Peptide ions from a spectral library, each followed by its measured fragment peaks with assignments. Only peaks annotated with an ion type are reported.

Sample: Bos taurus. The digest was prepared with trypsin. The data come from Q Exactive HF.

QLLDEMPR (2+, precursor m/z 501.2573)
70.066 163 imm. P
84.045 99 imm. E-H2O
86.097 999 imm. L/I
101.071 104 a1
102.055 143 imm. E
175.119 81 y1
214.155 93 a2
224.139 79 b2-H2O
227.176 65 LL internal
255.144 49 y2-NH3
272.171 67 y2
403.212 67 y3
492.249 137 precursor-H2O 2+
532.254 115 y4
647.283 173 y5
760.363 190 y6
Estimated confidence: confident

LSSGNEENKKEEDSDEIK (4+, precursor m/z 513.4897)
147.113 700 y1
173.128 601 a2
201.123 357 b2
260.198 913 y2
588.605 300 y15 3+
588.934 528 y15 3+ M+1
591.294 394 y5
617.612 999 y16 3+
646.618 925 y17 3+
706.326 255 y6
835.372 242 y7
873.888 292 y15-NH3 2+
882.397 611 y15 2+
964.408 260 y8
Estimated confidence: confident

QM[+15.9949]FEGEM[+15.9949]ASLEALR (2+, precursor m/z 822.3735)
120.081 514 imm. F
175.119 621 y1
259.075 782 b2-NH3
276.102 338 b2
277.119 333 FE internal
359.238 439 y3
406.142 406 b3-NH3
688.400 457 y6
759.435 711 y7
813.367 999 precursor-H2O 2+
906.468 557 y8
1028.539 705 y10-CH4SO
1092.532 902 y10
1368.642 459 y12
Estimated confidence: confident